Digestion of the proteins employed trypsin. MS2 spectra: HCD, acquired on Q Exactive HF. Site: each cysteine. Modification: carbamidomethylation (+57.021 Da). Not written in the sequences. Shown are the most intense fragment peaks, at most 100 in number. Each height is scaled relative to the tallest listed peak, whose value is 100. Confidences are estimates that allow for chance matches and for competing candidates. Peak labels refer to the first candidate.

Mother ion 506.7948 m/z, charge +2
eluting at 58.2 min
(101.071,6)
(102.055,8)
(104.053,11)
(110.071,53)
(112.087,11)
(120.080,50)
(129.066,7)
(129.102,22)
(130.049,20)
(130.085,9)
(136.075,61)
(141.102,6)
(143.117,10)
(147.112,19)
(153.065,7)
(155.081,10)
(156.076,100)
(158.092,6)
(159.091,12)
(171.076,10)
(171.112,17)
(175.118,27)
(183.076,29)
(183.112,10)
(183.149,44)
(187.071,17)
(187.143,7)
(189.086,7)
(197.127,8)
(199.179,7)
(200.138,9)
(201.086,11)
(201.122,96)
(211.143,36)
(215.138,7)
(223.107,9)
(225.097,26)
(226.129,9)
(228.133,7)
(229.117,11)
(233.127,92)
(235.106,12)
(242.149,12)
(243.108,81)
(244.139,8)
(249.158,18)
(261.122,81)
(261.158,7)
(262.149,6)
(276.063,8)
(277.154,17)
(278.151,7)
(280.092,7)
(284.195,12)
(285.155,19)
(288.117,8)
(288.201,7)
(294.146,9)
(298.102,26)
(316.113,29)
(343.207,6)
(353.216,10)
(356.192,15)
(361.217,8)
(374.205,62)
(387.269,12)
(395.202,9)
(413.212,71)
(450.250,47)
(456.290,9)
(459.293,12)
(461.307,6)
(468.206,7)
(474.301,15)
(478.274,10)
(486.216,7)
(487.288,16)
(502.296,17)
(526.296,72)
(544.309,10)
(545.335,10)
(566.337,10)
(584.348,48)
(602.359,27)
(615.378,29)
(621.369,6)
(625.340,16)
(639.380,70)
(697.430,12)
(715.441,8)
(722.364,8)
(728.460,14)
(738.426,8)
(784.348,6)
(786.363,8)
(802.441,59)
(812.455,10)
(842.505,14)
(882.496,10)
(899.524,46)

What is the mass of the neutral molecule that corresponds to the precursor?
By the relation M = (m/z − 1.00728) × 2, M is 1011.575 Da.

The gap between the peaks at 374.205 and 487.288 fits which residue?
Measured gap 113.083 versus residue mass 113.084: a match to leucine or isoleucine (L/I).

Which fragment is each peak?
110.07: Imm-H, 136.08: Imm-Y, 156.08: y1, 183.15: a2, 211.14: b2, 225.10: y2-H2O, 243.11: y2, 284.20: int(LIG), 356.19: y3, 374.21: b3, 395.20: y4-H2O, 413.21: y4, 450.25: y8++, 459.29: a4, 487.29: b4, 526.30: y5, 544.31: int(PYLIG), 621.37: y6-H2O, 639.38: y6, 802.44: y7

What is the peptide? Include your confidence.
LPYLIGLSH (high)

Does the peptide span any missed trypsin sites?
No site was missed.

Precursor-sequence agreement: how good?
The calculated m/z is 506.7949, so the error is -0.3 ppm.